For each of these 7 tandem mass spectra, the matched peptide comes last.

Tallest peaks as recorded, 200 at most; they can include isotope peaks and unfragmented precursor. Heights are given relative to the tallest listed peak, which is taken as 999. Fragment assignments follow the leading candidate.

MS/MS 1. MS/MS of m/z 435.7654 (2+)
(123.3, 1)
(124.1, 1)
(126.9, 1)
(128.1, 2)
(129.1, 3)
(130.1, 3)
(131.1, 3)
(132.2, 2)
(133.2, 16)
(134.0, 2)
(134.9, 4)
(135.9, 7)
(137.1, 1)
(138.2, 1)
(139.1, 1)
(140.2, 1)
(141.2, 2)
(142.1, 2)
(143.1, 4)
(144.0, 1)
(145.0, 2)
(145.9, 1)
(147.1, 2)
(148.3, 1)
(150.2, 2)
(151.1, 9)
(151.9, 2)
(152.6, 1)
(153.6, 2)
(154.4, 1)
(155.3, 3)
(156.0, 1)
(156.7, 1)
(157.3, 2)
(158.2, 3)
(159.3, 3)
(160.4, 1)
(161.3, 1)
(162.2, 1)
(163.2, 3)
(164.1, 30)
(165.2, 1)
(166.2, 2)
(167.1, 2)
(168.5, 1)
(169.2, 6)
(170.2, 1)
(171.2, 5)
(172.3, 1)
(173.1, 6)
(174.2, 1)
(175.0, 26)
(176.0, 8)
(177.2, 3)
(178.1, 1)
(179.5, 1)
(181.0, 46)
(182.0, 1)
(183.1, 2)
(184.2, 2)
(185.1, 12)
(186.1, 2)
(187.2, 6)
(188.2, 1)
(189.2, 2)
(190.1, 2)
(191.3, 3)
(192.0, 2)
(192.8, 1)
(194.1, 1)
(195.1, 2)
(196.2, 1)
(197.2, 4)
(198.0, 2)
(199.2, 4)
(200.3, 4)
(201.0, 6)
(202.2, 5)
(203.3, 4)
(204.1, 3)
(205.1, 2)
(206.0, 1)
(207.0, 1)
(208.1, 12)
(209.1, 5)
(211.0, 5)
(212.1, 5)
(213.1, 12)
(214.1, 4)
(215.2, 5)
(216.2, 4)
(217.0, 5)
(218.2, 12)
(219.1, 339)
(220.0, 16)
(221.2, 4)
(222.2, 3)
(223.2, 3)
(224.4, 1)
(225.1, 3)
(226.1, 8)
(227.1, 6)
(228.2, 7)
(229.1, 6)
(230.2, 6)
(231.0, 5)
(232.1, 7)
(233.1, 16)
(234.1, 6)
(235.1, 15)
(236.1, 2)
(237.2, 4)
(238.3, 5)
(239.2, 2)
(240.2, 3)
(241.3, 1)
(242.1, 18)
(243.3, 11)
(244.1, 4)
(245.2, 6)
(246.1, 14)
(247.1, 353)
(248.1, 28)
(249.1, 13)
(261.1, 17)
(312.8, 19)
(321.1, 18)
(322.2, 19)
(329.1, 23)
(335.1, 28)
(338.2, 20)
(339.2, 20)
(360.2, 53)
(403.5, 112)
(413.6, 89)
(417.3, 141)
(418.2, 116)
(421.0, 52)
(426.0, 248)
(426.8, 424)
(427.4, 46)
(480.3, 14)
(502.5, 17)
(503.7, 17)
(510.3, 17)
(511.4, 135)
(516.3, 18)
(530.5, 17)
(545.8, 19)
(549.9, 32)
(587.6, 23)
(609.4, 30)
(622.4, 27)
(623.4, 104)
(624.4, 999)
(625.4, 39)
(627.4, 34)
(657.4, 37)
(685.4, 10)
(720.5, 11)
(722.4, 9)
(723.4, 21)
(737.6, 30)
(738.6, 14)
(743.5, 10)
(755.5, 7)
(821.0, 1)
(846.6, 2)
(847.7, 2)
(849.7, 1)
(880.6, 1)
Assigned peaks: y5 (511.4) | y6 +I (624.4) | y7 +V (723.4) | b2 +FV (247.1) | b3 +I (360.2) | a2 (219.1) | parent-18(2+) (426.8) | y6 iso1 (625.4)
Best hit: FVIATSTK(+4.03)
Estimated probability: 98%
Next best: -
Modifications: a SILAC label on K8 | Calculated monoisotopic mass: 869.5160 Da | Bonds covered: 3 of 7 | Source protein: Large ribosomal subunit protein eL6 (RPL6, Q02878) | Residues whose order the peaks leave open: A4-K8

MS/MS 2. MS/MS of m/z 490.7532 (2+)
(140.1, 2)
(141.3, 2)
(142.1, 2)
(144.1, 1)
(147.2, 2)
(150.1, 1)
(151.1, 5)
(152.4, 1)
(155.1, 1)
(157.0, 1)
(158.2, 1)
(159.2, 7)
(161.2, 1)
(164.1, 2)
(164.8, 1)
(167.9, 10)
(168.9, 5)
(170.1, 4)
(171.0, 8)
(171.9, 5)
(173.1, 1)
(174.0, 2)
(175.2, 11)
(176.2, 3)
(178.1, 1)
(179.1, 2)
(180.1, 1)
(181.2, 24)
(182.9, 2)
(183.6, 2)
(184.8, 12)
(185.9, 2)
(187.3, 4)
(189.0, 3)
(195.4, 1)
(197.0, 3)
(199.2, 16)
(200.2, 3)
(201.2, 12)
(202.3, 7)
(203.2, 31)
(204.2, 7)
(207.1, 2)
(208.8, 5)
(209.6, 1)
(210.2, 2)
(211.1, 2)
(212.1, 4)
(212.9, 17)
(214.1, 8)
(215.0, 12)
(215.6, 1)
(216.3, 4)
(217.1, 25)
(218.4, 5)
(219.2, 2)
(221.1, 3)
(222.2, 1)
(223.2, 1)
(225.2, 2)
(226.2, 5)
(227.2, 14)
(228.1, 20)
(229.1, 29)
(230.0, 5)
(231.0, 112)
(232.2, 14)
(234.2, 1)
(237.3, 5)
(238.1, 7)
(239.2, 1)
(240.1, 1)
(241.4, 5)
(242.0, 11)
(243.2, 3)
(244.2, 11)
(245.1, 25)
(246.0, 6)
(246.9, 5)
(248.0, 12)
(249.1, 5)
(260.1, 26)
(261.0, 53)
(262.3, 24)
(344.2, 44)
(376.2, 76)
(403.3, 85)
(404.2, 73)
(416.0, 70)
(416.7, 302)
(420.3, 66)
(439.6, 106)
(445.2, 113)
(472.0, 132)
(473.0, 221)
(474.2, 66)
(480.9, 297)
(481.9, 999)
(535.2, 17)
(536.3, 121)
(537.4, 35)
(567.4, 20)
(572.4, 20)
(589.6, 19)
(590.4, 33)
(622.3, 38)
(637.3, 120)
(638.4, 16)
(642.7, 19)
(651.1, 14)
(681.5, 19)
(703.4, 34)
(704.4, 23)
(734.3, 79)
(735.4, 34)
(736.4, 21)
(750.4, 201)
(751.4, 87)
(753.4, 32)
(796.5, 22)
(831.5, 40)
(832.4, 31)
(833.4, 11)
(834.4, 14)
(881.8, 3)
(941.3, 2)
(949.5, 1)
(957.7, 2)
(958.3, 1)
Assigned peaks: y1 +R(+6.02) (181.2) | y4 +PEE (536.3) | y5 +T (637.3) | y6 +L (750.4) | b2 +TE (231.0) | b3 +L (344.2) | b4 +T (445.2) | a2 (203.2) | parent-18(2+) (481.9) | y4 iso1 (537.4) | y5 iso1 (638.4) | y6 iso1 (751.4)
Best hit: TELTPEER(+6.02)
Estimated probability: 98%
Next best: -
Modifications: a heavy SILAC label on R8 | Calculated monoisotopic mass: 979.4918 Da | Bonds covered: 4 of 7 | Source protein: Utrophin (UTRN, P46939) | Residues whose order the peaks leave open: T1-E2, P5-E7

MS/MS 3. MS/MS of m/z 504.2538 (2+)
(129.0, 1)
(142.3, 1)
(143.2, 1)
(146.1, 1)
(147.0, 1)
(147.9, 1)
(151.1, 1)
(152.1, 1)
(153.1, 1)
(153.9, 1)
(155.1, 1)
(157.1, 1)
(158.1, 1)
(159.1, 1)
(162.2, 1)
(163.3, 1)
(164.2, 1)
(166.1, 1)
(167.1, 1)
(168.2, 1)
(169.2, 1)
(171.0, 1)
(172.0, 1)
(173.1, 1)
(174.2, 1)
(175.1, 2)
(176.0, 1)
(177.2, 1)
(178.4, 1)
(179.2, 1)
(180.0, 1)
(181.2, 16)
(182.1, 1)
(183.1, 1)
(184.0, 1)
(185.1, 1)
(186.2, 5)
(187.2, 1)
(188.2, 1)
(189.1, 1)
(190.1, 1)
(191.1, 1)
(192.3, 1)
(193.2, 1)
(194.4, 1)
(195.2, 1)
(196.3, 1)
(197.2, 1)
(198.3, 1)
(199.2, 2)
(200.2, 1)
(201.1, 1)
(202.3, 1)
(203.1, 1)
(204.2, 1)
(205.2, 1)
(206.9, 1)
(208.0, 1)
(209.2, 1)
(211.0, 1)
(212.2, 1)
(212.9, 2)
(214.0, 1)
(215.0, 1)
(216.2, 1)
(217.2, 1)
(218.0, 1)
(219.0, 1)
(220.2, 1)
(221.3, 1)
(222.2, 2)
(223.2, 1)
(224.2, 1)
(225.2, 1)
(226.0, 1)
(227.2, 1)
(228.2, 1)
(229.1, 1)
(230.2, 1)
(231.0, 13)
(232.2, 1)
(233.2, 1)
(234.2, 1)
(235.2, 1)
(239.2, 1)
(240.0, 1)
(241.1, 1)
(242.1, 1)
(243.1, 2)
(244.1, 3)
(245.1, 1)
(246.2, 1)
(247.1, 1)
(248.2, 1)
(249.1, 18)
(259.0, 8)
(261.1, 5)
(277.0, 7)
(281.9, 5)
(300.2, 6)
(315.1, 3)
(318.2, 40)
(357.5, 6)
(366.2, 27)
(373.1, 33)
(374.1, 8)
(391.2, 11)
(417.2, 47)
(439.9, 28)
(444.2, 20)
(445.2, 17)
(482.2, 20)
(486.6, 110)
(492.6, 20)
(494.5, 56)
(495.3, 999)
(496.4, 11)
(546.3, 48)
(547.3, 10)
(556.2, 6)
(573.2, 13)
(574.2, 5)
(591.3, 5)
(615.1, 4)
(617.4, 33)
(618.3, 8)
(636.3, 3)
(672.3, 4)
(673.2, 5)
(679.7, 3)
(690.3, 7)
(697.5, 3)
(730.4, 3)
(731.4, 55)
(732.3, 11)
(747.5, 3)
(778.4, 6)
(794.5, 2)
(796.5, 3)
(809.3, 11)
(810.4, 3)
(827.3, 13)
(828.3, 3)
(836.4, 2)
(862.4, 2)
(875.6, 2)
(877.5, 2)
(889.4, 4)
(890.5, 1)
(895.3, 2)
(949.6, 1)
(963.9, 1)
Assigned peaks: y2 +HR(+6.02) (318.2) | y3 +V (417.2) | y4 +E (546.3) | y5 +A (617.4) | y6 +N (731.4) | y6(2+) (366.2) | y7(2+) +F (439.9) | b3-18 (373.1) | b4-18 (444.2) | parent-18(2+) (495.3) | y4 iso1 (547.3) | y5 iso1 (618.3) | y6 iso1 (732.3)
Best hit: EFNAEVHR(+6.02)
Estimated probability: 99%
Next best: -
Modifications: a heavy SILAC label on R8 | Calculated monoisotopic mass: 1006.4928 Da | Bonds covered: 6 of 7 | Source protein: Large ribosomal subunit protein uL18 (RPL5, P46777) | Residues whose order the peaks leave open: H7-R8

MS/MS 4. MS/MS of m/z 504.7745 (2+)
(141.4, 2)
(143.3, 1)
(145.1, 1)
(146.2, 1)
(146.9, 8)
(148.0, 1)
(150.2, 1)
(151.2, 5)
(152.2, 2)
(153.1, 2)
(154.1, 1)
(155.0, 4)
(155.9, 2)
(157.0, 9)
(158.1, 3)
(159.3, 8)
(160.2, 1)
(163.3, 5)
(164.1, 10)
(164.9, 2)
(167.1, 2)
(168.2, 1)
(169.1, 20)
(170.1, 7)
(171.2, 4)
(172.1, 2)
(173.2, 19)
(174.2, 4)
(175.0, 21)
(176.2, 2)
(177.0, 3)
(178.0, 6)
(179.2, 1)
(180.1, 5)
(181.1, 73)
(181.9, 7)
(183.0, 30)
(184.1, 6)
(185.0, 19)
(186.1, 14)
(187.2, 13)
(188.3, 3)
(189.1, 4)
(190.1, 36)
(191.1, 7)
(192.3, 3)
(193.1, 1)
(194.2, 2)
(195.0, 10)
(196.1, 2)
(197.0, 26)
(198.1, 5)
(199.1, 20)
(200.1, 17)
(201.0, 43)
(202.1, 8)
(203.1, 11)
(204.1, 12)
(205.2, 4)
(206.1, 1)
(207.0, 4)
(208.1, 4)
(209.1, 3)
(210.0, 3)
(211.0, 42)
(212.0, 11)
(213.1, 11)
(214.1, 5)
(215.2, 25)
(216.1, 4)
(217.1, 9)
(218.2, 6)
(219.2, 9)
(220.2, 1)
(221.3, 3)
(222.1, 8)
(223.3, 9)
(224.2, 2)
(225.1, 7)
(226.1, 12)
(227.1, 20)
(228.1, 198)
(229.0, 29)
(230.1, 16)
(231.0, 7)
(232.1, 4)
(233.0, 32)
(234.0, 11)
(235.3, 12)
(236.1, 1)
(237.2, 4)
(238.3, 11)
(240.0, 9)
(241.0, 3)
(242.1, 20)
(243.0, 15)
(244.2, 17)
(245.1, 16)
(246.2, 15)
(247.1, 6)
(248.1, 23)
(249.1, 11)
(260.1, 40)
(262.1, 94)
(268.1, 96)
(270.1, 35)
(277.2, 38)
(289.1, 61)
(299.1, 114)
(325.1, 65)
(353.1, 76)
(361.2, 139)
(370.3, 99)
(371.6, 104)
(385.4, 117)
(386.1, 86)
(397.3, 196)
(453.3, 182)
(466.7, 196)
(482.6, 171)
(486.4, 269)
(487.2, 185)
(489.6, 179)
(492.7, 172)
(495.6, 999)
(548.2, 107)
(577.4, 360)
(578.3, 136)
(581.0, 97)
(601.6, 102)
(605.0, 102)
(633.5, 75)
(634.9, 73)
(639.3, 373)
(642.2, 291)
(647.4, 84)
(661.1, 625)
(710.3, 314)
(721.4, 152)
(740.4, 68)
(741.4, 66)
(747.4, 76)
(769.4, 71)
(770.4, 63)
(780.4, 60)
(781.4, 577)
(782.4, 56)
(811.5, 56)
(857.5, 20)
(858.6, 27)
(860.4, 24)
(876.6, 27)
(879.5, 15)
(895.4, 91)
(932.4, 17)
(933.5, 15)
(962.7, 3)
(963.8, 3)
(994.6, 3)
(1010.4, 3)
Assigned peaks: y1 +R(+6.02) (181.1) | y2 +S (268.1) | y3 +E (397.3) | y5 +EI (639.3) | y6 +A (710.3) | y7 +A (781.4) | y8 +N (895.4) | b2 +IN (228.1) | b3 +A (299.1) | b4 +A (370.3) | b7 +EIE (741.4) | b2-17 (211.0) | b4-17 (353.1) | b8-17 (811.5) | parent-18(2+) (495.6) | y7 iso1 (782.4)
Best hit: INAAEIESR(+6.02)
Estimated probability: 99%
Next best: -
Modifications: a heavy SILAC label on R9 | Calculated monoisotopic mass: 1007.5343 Da | Bonds covered: 7 of 8 | Source protein: Tyrosine-protein phosphatase non-receptor type 11 (PTPN11, Q06124) | Residues whose order the peaks leave open: E5-I6

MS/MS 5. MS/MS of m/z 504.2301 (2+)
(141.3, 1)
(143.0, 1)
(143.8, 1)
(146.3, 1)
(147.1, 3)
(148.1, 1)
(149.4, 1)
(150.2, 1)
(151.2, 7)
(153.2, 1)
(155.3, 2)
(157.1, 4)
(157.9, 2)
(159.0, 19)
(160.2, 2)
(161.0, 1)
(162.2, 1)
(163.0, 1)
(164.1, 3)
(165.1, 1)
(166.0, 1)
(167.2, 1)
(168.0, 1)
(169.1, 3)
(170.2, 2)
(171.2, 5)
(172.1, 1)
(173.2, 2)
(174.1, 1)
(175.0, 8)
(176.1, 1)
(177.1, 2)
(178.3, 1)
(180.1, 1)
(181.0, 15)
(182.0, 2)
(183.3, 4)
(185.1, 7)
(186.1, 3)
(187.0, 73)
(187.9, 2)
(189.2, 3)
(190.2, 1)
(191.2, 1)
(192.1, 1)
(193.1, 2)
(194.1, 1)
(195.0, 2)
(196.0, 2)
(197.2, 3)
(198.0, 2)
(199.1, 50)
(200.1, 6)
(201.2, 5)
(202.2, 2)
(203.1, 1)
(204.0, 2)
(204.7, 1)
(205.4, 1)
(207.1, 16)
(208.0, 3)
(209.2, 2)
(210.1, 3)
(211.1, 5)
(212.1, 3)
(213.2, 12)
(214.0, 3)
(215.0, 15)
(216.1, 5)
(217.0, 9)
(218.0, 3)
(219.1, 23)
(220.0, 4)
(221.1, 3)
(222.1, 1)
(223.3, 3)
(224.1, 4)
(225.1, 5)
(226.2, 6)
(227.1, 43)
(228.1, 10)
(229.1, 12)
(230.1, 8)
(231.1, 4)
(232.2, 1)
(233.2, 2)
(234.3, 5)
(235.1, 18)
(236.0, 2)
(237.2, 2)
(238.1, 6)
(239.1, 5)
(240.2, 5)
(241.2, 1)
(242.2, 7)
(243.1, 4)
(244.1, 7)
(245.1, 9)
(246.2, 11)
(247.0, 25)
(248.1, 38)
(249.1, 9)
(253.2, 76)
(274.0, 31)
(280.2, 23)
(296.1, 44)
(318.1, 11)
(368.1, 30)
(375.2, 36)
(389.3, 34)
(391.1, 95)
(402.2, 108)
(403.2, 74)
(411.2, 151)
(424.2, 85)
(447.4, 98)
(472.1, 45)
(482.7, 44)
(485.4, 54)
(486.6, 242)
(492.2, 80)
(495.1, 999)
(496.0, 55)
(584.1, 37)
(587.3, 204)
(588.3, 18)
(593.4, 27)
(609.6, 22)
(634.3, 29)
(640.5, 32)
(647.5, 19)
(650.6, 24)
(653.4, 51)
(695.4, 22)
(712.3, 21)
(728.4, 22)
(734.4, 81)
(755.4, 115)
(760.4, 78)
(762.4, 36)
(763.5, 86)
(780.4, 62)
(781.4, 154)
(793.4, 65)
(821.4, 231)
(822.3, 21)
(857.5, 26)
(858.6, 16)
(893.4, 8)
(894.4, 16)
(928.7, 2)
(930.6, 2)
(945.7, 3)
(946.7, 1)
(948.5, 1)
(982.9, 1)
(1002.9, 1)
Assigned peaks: y2 +DR(+6.02) (296.1) | y3 +Q (424.2) | y4 +Y (587.3) | y5 +F (734.4) | y6 +S (821.4) | y6(2+) (411.2) | b2 +GE (187.0) | b3 +S (274.0) | b5 +FY (584.1) | b6 +Q (712.3) | y6-18(2+) (402.2) | parent-18(2+) (495.1) | y4 iso1 (588.3) | y6 iso1 (822.3)
Best hit: GESFYQDR(+6.02)
Estimated probability: 99%
Next best: -
Modifications: a heavy SILAC label on R8 | Calculated monoisotopic mass: 1006.4452 Da | Bonds covered: 5 of 7 | Source protein: Arginine--tRNA ligase, cytoplasmic (RARS1, P54136) | Residues whose order the peaks leave open: G1-E2, D7-R8

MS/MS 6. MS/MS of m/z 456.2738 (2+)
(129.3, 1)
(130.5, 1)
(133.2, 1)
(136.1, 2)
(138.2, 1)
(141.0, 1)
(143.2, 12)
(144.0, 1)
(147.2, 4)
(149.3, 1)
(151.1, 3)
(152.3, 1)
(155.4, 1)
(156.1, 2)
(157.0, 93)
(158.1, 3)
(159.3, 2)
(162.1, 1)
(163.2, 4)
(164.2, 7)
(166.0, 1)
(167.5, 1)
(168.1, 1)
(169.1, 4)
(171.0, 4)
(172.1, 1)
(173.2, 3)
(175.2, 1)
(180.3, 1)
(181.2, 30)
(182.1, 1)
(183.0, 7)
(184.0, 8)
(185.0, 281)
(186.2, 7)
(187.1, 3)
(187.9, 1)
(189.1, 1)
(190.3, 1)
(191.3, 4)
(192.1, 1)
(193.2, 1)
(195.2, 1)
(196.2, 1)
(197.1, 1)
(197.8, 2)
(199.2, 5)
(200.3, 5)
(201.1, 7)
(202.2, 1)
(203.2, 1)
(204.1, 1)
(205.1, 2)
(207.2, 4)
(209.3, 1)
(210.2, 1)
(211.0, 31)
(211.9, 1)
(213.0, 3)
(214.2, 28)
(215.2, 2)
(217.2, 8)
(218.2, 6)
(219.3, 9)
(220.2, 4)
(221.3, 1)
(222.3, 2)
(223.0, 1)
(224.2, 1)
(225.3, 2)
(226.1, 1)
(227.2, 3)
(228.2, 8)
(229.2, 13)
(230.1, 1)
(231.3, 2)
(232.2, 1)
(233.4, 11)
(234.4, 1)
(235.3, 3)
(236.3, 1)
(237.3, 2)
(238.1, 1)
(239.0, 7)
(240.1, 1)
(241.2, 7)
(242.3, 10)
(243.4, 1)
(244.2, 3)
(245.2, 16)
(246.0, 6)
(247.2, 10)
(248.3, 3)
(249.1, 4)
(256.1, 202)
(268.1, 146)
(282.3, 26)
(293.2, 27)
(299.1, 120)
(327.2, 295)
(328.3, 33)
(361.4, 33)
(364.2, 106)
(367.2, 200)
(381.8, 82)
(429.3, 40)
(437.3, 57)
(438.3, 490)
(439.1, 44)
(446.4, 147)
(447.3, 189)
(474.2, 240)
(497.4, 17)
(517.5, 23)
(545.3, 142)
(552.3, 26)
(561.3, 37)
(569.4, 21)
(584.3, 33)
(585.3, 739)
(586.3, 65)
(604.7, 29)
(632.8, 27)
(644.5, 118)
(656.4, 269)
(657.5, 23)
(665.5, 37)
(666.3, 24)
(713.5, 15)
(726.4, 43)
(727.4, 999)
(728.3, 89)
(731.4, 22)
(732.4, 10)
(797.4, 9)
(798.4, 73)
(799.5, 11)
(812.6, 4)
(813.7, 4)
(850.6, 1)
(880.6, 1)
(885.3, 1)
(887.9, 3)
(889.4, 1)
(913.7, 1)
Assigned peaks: y1 +R(+6.02) (181.2) | y2 +S (268.1) | y3 +V (367.2) | y4 +A (438.3) | y5 +F (585.3) | y5(2+) (293.2) | y6 +A (656.4) | y7 +A (727.4) | y7(2+) (364.2) | y8 +A (798.4) | b2 +LA (185.0) | b3 +A (256.1) | b4 +A (327.2) | b5 +F (474.2) | b6 +A (545.3) | b7 +V (644.5) | b8 +S (731.4) | a2 (157.0) | a4 (299.1) | parent-18(2+) (447.3) | y4 iso1 (439.1) | y5 iso1 (586.3) | y6 iso1 (657.5) | y7 iso1 (728.3) | b8 iso1 (732.4) | y8 iso1 (799.5)
Best hit: LAAAFAVSR(+6.02)
Estimated probability: 99%
Next best: -
Modifications: a heavy SILAC label on R9 | Calculated monoisotopic mass: 910.5332 Da | Bonds covered: 8 of 8 | Source protein: Trifunctional enzyme subunit beta, mitochondrial (HADHB, P55084) | Residues whose order the peaks leave open: none

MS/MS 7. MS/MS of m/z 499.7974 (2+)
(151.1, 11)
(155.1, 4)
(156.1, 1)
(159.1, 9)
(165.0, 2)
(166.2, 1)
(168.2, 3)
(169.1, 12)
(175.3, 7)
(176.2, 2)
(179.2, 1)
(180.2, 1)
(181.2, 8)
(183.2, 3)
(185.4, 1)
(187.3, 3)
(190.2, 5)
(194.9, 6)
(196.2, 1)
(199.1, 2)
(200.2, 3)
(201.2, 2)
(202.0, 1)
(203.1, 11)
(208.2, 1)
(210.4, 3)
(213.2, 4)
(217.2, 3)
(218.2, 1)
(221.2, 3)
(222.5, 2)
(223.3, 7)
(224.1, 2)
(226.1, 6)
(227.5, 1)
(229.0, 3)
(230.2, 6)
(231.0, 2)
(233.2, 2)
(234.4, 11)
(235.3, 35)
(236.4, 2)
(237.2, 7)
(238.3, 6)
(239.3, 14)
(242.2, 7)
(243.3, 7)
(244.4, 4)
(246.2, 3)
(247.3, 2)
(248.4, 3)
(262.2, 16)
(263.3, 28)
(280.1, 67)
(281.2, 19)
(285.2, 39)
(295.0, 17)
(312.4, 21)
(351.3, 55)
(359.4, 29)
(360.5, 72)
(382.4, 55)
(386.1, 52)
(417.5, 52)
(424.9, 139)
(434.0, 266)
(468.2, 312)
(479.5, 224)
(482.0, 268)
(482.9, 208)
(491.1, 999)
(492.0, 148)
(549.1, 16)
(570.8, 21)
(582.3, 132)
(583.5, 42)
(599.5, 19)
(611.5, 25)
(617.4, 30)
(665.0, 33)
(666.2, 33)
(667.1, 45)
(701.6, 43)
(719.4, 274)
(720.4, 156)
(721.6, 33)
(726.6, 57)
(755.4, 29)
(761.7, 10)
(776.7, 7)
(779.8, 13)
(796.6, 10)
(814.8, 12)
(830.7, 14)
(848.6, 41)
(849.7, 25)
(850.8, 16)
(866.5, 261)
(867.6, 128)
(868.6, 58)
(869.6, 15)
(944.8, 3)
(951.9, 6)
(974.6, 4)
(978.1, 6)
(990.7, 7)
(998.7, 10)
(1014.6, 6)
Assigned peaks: y4 (382.4) | y6 +TV (582.3) | y7 +H (719.4) | y7(2+) (360.5) | y8 +F (866.5) | y8(2+) (434.0) | b2 +K(+4.03)F (280.1) | b3 +H (417.5) | b5 +TV (617.4) | y7-18 (701.6) | b2-17 (263.3) | b8(2+) or y8-18(2+) (424.9) | parent-18(2+) (491.1) | y6 iso1 (583.5) | y7 iso1 (720.4) | y8 iso1 (867.6)
Best hit: K(+4.03)FHTVSGSK(+4.03)
Estimated probability: 99%
Next best: -
Modifications: a SILAC label on K1 and a SILAC label on K9 | Calculated monoisotopic mass: 997.5796 Da | Bonds covered: 4 of 8 | Source protein: Heterogeneous nuclear ribonucleoprotein A/B (HNRNPAB, Q99729) | Residues whose order the peaks leave open: T4-V5, S6-K9

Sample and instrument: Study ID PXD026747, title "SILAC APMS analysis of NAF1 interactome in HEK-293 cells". Source organism: Homo sapiens. Affinity purification of GFP-tagged H/ACA RNP proteins (NAF1, NHP2, GAR1) from inducible HEK293 cells with SILAC labelling against control cells without the tagged protein. The aim is to map the interactome and the assembly intermediates of box H/ACA RNPs. Conditions of this sample: strain: Flp-In T-REx 293; material: cells; time: 3 h induction. Protein digestion was performed with trypsin. Analysis was carried out on LTQ Orbitrap Elite. Fragment tolerance: 0.5 m/z.